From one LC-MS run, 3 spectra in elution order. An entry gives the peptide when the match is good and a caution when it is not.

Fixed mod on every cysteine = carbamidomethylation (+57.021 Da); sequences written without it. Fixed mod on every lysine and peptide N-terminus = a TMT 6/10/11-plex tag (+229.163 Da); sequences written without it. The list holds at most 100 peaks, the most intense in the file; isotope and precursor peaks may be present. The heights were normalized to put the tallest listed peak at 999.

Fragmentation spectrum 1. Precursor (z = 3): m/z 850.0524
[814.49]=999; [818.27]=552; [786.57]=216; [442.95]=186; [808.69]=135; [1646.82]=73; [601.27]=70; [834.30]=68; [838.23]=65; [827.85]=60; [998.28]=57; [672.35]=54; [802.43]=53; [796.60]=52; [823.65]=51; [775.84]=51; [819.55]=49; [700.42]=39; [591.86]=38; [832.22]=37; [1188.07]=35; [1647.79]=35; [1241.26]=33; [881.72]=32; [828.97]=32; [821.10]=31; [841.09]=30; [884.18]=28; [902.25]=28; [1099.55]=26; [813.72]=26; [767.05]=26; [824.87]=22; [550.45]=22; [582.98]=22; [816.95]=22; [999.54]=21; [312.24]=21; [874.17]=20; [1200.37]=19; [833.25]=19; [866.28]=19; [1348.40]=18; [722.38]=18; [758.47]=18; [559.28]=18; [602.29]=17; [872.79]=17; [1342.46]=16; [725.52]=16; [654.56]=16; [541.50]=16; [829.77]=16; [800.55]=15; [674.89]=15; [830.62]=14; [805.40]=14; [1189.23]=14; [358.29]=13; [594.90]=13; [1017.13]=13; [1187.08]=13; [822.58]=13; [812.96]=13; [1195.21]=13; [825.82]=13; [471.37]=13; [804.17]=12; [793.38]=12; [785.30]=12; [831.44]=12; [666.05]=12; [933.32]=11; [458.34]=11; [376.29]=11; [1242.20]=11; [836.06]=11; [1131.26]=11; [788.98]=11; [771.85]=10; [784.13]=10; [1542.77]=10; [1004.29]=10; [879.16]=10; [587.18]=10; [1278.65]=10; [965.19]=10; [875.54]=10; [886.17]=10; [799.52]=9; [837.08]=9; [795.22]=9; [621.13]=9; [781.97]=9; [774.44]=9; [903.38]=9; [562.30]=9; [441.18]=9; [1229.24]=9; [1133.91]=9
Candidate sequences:
1. EVTINPDTTCGNDW[+15.9949]VCEHR (75%)
Peaks accounted for:
312.24,y_2
591.86,b_9-H2O^2
601.27,y_4
602.29,y_4+i
672.35,b_4
775.84,y_12^2
786.57,b_5
814.49,b_13-H2O^2
881.72,y_14^2
902.25,y_6
903.38,y_6+i
999.54,y_7-H2O
1099.55,b_8
1646.82,b_13
1647.79,b_13+i

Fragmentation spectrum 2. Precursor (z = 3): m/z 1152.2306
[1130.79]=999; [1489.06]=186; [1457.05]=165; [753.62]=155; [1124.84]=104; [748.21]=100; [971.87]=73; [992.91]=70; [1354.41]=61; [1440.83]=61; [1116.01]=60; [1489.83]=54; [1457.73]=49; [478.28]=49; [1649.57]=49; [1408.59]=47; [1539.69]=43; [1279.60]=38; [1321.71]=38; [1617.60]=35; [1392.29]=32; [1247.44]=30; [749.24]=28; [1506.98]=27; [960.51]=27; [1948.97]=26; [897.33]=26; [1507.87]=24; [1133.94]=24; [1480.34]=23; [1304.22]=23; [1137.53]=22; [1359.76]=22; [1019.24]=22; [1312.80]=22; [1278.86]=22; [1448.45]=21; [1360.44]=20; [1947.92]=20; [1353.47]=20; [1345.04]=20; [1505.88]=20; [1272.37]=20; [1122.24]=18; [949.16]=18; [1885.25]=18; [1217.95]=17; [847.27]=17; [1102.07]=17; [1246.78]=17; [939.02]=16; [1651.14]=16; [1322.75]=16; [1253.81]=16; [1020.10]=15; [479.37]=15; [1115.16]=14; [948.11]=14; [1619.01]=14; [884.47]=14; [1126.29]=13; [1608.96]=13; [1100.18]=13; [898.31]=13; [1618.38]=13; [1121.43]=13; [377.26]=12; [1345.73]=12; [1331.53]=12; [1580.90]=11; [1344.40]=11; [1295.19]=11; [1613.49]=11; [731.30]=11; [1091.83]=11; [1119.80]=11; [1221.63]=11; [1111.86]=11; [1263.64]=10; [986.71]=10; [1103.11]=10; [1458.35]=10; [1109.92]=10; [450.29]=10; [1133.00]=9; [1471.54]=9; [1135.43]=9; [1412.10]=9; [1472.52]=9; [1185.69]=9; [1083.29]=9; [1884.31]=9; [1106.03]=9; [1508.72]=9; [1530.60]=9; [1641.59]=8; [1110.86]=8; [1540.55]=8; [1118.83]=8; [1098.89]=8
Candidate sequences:
1. FTPPPQPQQCM[+15.9949]EFDKEATVPCSATGR at M+1 (85%)
Modified residues: oxidation on M11
Formula: C143[13C]8H235N37[15N]2O47S3
Monoisotopic mass: 3452.6569 Da
Intensity explained: 20%
Cleavages seen: 6 of 25
Peaks accounted for:
478.28,b_2
479.37,b_2+i
748.21,y_7
749.24,y_7+i
753.62,y_12^2
897.33,b_6
898.31,b_6+i
960.51,y_23^3
992.91,y_24^3
1304.22,b_18^2
1489.06,y_24^2
1505.88,y_12
1948.97,b_14

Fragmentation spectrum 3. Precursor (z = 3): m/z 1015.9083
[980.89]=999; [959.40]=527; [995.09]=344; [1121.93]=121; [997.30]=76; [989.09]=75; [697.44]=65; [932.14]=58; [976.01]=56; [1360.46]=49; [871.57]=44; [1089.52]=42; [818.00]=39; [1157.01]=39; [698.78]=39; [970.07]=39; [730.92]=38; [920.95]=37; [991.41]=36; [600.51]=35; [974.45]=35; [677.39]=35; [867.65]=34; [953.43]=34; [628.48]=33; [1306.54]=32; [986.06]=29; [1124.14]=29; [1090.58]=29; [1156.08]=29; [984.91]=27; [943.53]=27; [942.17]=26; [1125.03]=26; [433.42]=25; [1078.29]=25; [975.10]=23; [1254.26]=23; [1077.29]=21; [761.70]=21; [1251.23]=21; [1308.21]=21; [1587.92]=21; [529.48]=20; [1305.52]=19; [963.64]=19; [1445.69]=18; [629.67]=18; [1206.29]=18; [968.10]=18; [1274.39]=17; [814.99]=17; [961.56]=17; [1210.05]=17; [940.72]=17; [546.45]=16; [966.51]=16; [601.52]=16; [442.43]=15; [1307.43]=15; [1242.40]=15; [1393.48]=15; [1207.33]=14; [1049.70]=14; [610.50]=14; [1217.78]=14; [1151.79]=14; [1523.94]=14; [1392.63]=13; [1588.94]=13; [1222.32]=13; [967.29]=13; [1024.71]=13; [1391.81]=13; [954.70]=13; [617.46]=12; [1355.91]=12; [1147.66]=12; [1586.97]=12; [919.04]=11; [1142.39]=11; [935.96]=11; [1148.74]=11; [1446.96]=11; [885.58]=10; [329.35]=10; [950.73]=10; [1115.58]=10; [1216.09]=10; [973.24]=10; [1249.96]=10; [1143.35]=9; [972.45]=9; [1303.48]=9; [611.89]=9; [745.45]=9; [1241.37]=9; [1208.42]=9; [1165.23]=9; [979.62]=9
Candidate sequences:
1. VLSVCP[+15.9949]SNKPAIVEAGGM[+15.9949]QALGK (30%)
2. VLSVCPSNKP[+15.9949]AIVEAGGM[+15.9949]QALGK (15%)
These differ only in where the modification sits.
Peaks accounted for under the best match:
433.42,y_2
628.48,b_4

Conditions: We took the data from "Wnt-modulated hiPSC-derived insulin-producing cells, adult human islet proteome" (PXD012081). Material from Homo sapiens was analysed. The sample: run type: fraction series; material: hiPSC-derived pancreatic endocrine cells and adult pancreatic islets (mixed in TMT pool); extract: basic pH reversed-phase peptide fraction. The proteins had been digested by trypsin. Mass spectrometer Orbitrap Fusion, fragmentation CID. The fragment scans are low resolution (about ±0.5 m/z).